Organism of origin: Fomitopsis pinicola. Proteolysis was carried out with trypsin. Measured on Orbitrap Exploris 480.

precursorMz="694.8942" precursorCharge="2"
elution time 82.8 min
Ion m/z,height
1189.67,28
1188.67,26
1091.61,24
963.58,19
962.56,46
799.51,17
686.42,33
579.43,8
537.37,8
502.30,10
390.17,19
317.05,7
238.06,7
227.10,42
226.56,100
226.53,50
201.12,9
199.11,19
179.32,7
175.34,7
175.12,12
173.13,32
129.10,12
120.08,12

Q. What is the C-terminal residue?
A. That is arginine (R).

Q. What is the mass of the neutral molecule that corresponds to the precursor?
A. The neutral mass is 1387.774 Da, from (m/z − 1.00728) × 2.

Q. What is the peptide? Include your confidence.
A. TVPEYLALVVER (99%)

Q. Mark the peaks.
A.
m/z 175.12: y1
m/z 502.30: y4
m/z 686.42: y6
m/z 799.51: y7
m/z 1091.61: y9
m/z 1188.67: y10
m/z 201.12: b2
m/z 173.13: a2
m/z 390.17: int. PEY
m/z 1189.67: y10 isotope